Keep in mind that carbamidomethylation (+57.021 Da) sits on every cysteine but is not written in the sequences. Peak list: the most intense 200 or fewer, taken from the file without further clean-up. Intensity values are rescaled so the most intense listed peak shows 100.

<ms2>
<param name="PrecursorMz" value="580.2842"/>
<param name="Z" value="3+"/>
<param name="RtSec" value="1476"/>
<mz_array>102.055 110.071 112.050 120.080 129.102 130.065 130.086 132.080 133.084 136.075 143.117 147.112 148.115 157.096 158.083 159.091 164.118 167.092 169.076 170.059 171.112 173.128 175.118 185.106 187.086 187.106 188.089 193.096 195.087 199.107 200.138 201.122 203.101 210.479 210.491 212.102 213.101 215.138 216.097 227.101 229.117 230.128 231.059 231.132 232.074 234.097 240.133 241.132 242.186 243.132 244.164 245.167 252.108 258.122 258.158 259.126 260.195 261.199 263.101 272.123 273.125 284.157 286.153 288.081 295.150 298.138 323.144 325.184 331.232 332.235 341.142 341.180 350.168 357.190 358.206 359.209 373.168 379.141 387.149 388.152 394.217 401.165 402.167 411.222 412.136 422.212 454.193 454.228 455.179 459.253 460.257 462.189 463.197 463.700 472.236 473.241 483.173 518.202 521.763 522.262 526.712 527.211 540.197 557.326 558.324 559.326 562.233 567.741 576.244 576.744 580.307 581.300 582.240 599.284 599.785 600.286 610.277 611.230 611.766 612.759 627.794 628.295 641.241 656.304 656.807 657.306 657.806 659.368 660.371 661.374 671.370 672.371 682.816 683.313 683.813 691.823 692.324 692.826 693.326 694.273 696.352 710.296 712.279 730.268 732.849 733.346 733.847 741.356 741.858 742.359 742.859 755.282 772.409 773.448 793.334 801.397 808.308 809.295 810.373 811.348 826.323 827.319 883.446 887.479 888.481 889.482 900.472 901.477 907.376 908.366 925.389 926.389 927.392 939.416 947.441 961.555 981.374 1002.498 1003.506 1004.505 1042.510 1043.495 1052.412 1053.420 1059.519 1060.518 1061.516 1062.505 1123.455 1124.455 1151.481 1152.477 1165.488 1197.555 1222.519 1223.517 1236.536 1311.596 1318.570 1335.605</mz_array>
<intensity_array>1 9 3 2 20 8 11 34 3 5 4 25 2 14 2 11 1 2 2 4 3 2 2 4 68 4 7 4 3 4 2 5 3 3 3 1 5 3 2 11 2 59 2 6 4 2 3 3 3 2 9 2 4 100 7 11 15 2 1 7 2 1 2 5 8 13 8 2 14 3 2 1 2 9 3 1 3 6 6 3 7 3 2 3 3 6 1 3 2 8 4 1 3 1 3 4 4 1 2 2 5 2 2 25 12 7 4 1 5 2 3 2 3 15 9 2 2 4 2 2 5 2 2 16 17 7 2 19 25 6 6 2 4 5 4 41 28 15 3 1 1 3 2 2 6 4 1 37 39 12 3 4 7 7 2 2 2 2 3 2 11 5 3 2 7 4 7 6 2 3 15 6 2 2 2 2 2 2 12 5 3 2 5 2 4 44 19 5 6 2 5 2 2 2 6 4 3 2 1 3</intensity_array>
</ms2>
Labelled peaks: y1 (147.112), y2 (260.195), y3 (331.232), y5 (557.326), y6 (671.370), y7 (772.409), y8 (900.472), y10 (1197.555), y10^2 (599.284), y11^2 (627.794), y12 (1311.596), y12^2 (656.304), y13^2 (691.823), y14^2 (741.356), b2 (258.122), b3 (357.190), y1-H2O (129.102), y1-NH3 (130.086), y2-H2O (242.186), y8-NH3 (883.446), y13-H2O^2 (682.816), y13-NH3^2 (683.313), y14-NH3^2 (732.849), b11-NH3 (1165.488), a2 (230.128), internal VA-CO (143.117), internal GH-CO (167.092), internal VA (171.112), internal GH (195.087), internal PE-CO (199.107), internal NP (212.102), internal TN (216.097), internal PE (227.101), internal GGH (252.108), internal WV-CO (258.158), internal WV (286.153), internal PEA (298.138), internal AGGH (323.144), internal NPE (341.142), internal PEAL (411.222), internal GGHC (412.136), internal GHCQ (483.173), imm. E (102.055), imm. H (110.071), imm. W (159.091), y1+i (148.115), a2+i (231.132), b2+i (259.126), y2+i (261.199), y3+i (332.235), y5+i (558.324), y5+2i (559.326), y10^2+i (599.785), y10^2+2i (600.286), y11^2+i (628.295), y12^2+i (656.807), y12^2+2i (657.306), y12^2+3i (657.806), y6+i (672.371), y13-NH3^2+i (683.813), y13^2+i (692.324), y13^2+2i (692.826), y13^2+3i (693.326), y14-NH3^2+i (733.346), y14-NH3^2+2i (733.847), y14^2+i (741.858), y14^2+2i (742.359), y14^2+3i (742.859), y8+i (901.477)
Candidates:
- AWVAGGHCQTNPEALK | firm
Chemical formula: C75H115N23O23S | Calculated mass: 1737.8257 Da | Precursor mass error: +2.9 ppm | Measured neutral mass: 1737.831 Da | Order not shown by the fragments: A1-W2, H7-C8, P12-E13

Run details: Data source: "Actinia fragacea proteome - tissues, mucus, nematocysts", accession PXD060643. Organism of origin: Actinia fragacea. The digesting enzyme was trypsin. These spectra were measured on Q Exactive HF.